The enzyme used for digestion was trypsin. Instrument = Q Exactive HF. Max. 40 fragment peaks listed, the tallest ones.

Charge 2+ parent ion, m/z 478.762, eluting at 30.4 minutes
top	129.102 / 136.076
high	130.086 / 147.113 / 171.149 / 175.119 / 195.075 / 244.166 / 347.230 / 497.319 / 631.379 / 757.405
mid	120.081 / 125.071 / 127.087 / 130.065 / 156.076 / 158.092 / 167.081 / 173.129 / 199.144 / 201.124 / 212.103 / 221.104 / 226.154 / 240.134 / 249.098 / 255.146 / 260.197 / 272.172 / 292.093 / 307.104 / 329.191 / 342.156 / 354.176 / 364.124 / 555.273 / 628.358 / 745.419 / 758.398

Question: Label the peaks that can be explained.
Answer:
m/z 147.113: y1
m/z 260.197: y2
m/z 347.230: y3
m/z 631.379: y7
m/z 745.419: y8
m/z 212.103: b2
m/z 129.102: y1-H2O
m/z 130.086: y1-NH3
m/z 195.075: b2-NH3

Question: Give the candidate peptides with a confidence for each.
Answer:
1) NPNGGGISIK | 0.99

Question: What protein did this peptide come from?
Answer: Antigenic thaumatin-like protein ARB_01183 (ALT_9488, A0AAN4TF88, Aspergillus lentulus), residues 69 to 78; number of other genes with the same peptide: 1.

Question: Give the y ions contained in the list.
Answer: y1, y2, y3, y7 and y8.